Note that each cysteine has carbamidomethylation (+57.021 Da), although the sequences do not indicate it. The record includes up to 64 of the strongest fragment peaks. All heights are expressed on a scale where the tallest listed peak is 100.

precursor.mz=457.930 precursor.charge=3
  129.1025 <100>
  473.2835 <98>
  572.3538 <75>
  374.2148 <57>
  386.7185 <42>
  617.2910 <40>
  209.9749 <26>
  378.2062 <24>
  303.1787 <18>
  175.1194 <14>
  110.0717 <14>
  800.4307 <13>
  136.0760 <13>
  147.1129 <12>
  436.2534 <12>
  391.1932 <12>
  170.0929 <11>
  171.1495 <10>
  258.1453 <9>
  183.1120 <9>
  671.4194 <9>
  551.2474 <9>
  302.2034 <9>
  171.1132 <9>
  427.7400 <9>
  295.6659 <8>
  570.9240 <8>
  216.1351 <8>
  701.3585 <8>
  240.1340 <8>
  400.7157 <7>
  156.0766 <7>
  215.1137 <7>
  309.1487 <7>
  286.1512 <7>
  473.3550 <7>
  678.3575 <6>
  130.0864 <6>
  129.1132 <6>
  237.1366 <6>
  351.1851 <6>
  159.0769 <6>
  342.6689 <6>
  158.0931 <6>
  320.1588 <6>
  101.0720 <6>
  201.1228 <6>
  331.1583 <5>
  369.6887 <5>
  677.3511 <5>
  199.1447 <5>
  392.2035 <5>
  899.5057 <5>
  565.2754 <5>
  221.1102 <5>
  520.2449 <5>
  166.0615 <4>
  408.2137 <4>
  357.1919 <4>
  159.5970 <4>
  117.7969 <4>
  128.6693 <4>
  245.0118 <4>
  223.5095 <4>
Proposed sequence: SKDKNQVVVAAGR
Posterior probability: 99%
PTMs: none
Bond coverage: 8 of 12
Observed mass: 1370.768 Da
Explained peaks: y1+ = 175.1194, y3+ = 303.1787, y4+ = 374.2148, y5+ = 473.2835, y6+ = 572.3538, y7+ = 671.4194, b2+ = 216.1351, b3+ = 331.1583, b6+ = 701.3585, b6++ = 351.1851, b7+ = 800.4307, b7++ = 400.7157, b8+ = 899.5057, y1-NH3+ = 158.0931, y2-NH3+ = 215.1137, y3-NH3+ = 286.1512, y4-NH3+ = 357.1919, b6-NH3++ = 342.6689, b7-NH3++ = 392.2035, int(VA) = 171.1132, int(VV-CO) = 171.1495, int(VV) = 199.1447, imm Q = 101.0720, imm R = 129.1132

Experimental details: Species of origin: Ursus arctos arctos. EDTA plasma denatured with deoxycholate, reduced, alkylated, 50K MWCO filtration, permeate trypsin digested, StageTip desalted; nanoLC (C18, 60 min gradient) Q Exactive HF, data-dependent top-20 HCD, positive mode. Conditions of this sample: material: blood plasma (EDTA); extract: 50K MWCO filter permeate. Digestion was done with trypsin. The measurements used Q Exactive HF as the mass spectrometer and HCD for fragmentation.